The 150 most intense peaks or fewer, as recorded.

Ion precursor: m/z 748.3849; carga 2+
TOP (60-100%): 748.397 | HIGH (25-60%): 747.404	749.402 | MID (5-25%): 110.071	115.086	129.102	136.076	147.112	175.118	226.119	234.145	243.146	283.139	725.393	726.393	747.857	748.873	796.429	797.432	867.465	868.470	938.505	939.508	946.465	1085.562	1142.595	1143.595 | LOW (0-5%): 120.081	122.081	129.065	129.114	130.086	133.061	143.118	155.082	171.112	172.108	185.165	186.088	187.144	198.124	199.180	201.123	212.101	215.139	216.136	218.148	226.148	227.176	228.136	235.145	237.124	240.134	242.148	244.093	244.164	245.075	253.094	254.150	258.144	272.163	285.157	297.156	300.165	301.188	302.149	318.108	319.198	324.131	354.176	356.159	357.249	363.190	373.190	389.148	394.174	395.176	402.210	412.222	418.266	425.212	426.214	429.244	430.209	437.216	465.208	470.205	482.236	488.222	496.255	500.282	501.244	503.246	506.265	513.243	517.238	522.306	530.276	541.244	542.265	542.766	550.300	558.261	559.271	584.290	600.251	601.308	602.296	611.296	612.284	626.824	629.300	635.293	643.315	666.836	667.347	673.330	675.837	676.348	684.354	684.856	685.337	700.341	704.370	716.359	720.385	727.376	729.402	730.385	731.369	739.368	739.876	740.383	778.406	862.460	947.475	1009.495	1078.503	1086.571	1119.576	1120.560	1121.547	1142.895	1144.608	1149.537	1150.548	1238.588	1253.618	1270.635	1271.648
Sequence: AGPQGFAAAPQAQGPK [very high]
Calculated monoisotopic mass: 1494.7579 Da | Mass error: -1.8 ppm | Backbone bonds with an ion: 13 of 15 | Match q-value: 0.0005 | Stretches of unproven order: A1-G2, P10-Q11
Matched peaks:
147.112: y1
244.164: y2
301.188: y3
429.244: y4
500.282: y5
725.393: y7
796.429: y8
867.465: y9
938.505: y10
1085.562: y11
1142.595: y12
1270.635: y13
684.354: y14^2
129.065: b2
226.119: b3
354.176: b4
558.261: b6
629.300: b7
700.341: b8
129.102: y1-H2O
130.086: y1-NH3
412.222: y4-NH3
1253.618: y13-NH3
675.837: y14-NH3^2
394.174: b5-NH3
541.244: b6-NH3
611.296: b7-H2O
612.284: b7-NH3
198.124: a3
601.308: a7
739.876: precursor-NH3^2
155.082: int GP
186.088: int QG
240.134: int AAP
283.139: int GPQ
297.156: int APQ
425.212: int PQAQ
430.209: int PQGF
482.236: int PQAQG
501.244: int PQGFA
120.081: imm F
395.176: b5-NH3 13C
426.214: int PQAQ 13C
684.856: y14^2 13C
726.393: y7 13C
740.383: precursor-NH3^2 13C
797.432: y8 13C
868.470: y9 13C
939.508: y10 13C
1086.571: y11 13C
1143.595: y12 13C
1144.608: y12 13C2
1271.648: y13 13C

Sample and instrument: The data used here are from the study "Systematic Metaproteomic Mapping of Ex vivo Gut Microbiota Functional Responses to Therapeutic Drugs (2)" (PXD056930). The sample: organism: human gut metagenome; material: feces (ex vivo cultured gut microbiota). The proteins had been digested by trypsin. The mass spectrometer used was Orbitrap Exploris 480, with HCD as the fragmentation method.